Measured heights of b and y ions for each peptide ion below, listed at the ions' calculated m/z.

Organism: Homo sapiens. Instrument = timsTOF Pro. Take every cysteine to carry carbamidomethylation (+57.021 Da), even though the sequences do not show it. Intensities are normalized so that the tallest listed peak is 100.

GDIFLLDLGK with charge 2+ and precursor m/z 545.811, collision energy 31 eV
[
286.140, 34 [b3]
432.245, 100 [y4]
433.208, 23 [b4]
545.329, 22 [y5]
546.292, 20 [b5]
658.413, 12 [y6]
659.376, 25 [b6]
774.403, 32 [b7]
805.482, 34 [y7]
918.566, 24 [y8]
]

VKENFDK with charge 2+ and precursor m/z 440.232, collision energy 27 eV
[
262.140, 66 [y2]
409.208, 100 [y3]
523.251, 51 [y4]
652.294, 59 [y5]
733.352, 76 [b6]
780.389, 85 [y6]
]

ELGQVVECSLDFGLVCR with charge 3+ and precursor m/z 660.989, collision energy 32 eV
[
335.150, 74 [y2]
434.218, 74 [y3]
527.282, 59 [b5]
547.302, 66 [y4]
604.324, 69 [y5]
626.351, 100 [b6]
751.392, 57 [y6]
755.393, 76 [b7]
866.419, 50 [y7]
1066.535, 72 [y9]
1230.567, 64 [b11]
]

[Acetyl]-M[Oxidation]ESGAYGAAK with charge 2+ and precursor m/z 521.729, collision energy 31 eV
[
319.096, 35 [b2]
346.208, 29 [y4]
509.272, 48 [y5]
534.186, 39 [b5]
580.309, 36 [y6]
637.330, 56 [y7]
724.362, 100 [y8]
853.405, 38 [y9]
]

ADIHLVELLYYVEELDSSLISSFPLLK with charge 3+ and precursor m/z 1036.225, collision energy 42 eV
[
260.197, 53 [y2]
470.334, 69 [y4]
550.298, 60 [b5]
584.324, 75 [b10(2+)]
617.402, 60 [y5]
649.367, 55 [b6]
704.434, 47 [y6]
715.390, 30 [b12(2+)]
778.409, 87 [b7]
779.911, 78 [b13(2+)]
791.466, 40 [y7]
844.432, 83 [b14(2+)]
888.985, 100 [y16(2+)]
891.493, 72 [b8]
904.550, 76 [y8]
958.488, 54 [b16(2+)]
970.517, 47 [y17(2+)]
1004.578, 40 [b9]
1017.634, 99 [y9]
1104.666, 36 [y10]
1167.641, 18 [b10]
1306.725, 37 [y12]
]

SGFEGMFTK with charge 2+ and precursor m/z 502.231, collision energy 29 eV
[
248.160, 32 [y2]
395.229, 52 [y3]
478.193, 38 [b5]
526.269, 19 [y4]
583.291, 100 [y5]
712.333, 39 [y6]
859.402, 13 [y7]
916.423, 22 [y8]
]

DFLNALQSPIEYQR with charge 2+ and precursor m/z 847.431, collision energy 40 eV
[
263.103, 8 [b2]
376.187, 56 [b3]
466.241, 97 [y3]
490.230, 65 [b4]
561.267, 70 [b5]
595.283, 41 [y4]
674.351, 73 [b6]
802.409, 38 [b7]
805.420, 100 [y6]
889.441, 62 [b8]
892.452, 45 [y7]
1020.511, 89 [y8]
1133.595, 93 [y9]
1204.632, 63 [y10]
1318.675, 56 [y11]
]

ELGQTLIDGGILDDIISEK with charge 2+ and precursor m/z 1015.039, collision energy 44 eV
[
476.271, 57 [y4]
529.262, 92 [b5]
642.346, 65 [b6]
870.457, 78 [b8]
932.494, 27 [y8]
984.500, 74 [b10]
1097.584, 71 [b11]
1159.620, 71 [y11]
1274.647, 100 [y12]
1553.806, 63 [b15]
]

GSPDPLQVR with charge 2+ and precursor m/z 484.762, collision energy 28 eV
[
402.246, 26 [y3]
515.330, 28 [y4]
612.383, 100 [y5]
727.410, 63 [y6]
824.462, 51 [y7]
]

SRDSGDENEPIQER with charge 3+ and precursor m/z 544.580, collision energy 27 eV
[
432.220, 42 [y3]
503.221, 34 [b5]
545.304, 25 [y4]
618.248, 19 [b6]
642.357, 100 [y5]
771.400, 21 [y6]
861.333, 81 [b8]
990.376, 12 [b9]
]

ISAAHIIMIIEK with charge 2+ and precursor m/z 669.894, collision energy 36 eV
[
272.160, 42 [b3]
389.239, 44 [y3]
480.257, 100 [b5]
502.324, 39 [y4]
593.341, 69 [b6]
633.364, 11 [y5]
706.425, 66 [b7]
746.448, 50 [y6]
837.465, 35 [b8]
859.532, 35 [y7]
950.549, 62 [b9]
996.591, 62 [y8]
1063.633, 39 [b10]
1067.628, 9 [y9]
1138.665, 44 [y10]
1192.676, 15 [b11]
1225.697, 31 [y11]
]

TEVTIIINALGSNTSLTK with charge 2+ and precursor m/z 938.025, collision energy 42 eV
[
231.098, 73 [b2]
431.214, 65 [b4]
544.298, 57 [b5]
657.382, 53 [b6]
663.367, 100 [y6]
750.399, 41 [y7]
770.466, 46 [b7]
807.421, 65 [y8]
884.509, 60 [b8]
920.505, 40 [y9]
955.546, 36 [b9]
991.542, 54 [y10]
1105.585, 52 [y11]
1218.669, 63 [y12]
1331.753, 31 [y13]
1514.806, 20 [b15]
]

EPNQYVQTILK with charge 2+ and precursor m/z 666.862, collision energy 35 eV
[
373.281, 100 [y3]
474.329, 74 [y4]
602.387, 46 [y5]
632.267, 56 [b5]
701.456, 60 [y6]
731.336, 39 [b6]
864.519, 63 [y7]
1106.620, 63 [y9]
1186.610, 24 [b10]
]

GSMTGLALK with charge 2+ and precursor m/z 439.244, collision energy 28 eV
[
260.197, 91 [y2]
331.234, 100 [y3]
501.340, 92 [y5]
602.387, 68 [y6]
733.428, 63 [y7]
]